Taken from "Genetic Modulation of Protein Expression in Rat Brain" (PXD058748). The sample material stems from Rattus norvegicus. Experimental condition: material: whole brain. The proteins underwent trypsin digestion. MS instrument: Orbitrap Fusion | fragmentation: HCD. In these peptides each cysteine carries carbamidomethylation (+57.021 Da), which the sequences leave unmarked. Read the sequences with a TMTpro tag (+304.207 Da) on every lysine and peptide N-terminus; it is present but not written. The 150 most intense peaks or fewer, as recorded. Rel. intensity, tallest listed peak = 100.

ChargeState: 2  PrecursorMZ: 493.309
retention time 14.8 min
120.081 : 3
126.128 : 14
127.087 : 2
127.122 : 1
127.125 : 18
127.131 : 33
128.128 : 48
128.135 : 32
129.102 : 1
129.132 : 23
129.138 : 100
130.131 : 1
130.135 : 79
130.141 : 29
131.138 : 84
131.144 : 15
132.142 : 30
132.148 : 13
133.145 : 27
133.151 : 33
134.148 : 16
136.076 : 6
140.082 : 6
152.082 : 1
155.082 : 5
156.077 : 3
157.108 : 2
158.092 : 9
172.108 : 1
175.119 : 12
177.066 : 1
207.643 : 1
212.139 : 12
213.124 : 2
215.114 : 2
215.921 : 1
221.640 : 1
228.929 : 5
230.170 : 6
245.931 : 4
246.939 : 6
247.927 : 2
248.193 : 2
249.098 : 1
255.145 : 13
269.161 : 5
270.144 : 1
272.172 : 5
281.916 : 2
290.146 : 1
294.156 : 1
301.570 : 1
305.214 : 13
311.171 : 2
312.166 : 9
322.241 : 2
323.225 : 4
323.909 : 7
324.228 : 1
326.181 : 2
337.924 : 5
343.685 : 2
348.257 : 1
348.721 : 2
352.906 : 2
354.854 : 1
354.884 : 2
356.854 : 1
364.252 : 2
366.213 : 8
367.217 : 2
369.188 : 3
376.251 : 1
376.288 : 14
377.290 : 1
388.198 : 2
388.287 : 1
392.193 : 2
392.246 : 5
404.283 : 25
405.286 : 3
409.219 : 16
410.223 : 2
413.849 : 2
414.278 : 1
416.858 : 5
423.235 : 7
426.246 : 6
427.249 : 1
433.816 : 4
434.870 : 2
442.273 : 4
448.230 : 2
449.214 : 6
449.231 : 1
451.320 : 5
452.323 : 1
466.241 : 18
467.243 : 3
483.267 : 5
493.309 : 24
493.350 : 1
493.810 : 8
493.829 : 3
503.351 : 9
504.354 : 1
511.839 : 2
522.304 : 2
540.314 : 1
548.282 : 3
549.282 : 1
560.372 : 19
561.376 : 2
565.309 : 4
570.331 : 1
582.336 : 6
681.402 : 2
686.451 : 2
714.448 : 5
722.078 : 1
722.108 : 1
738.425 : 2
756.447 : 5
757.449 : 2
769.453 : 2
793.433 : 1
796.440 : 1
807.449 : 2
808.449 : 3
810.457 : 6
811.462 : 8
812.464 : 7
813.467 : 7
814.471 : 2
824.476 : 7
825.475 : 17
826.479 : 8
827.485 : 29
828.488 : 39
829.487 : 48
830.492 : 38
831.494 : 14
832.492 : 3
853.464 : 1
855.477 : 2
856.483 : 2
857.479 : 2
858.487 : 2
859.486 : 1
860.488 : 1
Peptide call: VVGPGPR (confidence 95%)
Modifications: only the fixed ones
Elemental formula: C38[13C]7H77N11[15N]2O11
Calculated mass: 984.6041 Da
Intensity explained: 64%
Measured neutral mass: 984.603 Da
Order not shown by the fragments: P4-G5
Interpreted peaks: reporter ion at 129.14 | reporter ion at 131.14 | reporter ion at 130.14 | reporter ion at 128.13 | reporter ion at 133.15 | reporter ion at 127.13 | reporter ion at 128.14 | reporter ion at 132.14 | reporter ion at 130.14 | reporter ion at 133.15 | b1+ at 404.28 | prec++ at 493.31 | reporter ion at 129.13 | b3+ at 560.37 | y5-NH3+ at 466.24 | reporter ion at 127.13 | y4-NH3+ at 409.22 | reporter ion at 134.15 | reporter ion at 131.14 | a1+ at 376.29 | reporter ion at 126.13 | reporter ion at 132.15 | y2-NH3+ at 255.15 | cleaved tag at 305.21 | y1+ at 175.12 | y3-NH3+ at 312.17 | b2+ at 503.35 | y1-NH3+ at 158.09 | prec++ isotope at 493.81 | y6+ at 582.34 | y4+ at 426.25 | y5+ at 483.27 | y2+ at 272.17 | b5+ at 714.45 | y6-NH3+ at 565.31 | b1+ isotope at 405.29 | y5-NH3+ isotope at 467.24 | VGPG internal at 311.17 | y1-H2O+ at 157.11 | a5+ at 686.45 | y4-NH3+ isotope at 410.22 | b3+ isotope at 561.38 | b2+ isotope at 504.35 | a1+ isotope at 377.29 | reporter ion at 130.13 | reporter ion at 127.12 | y4+ isotope at 427.25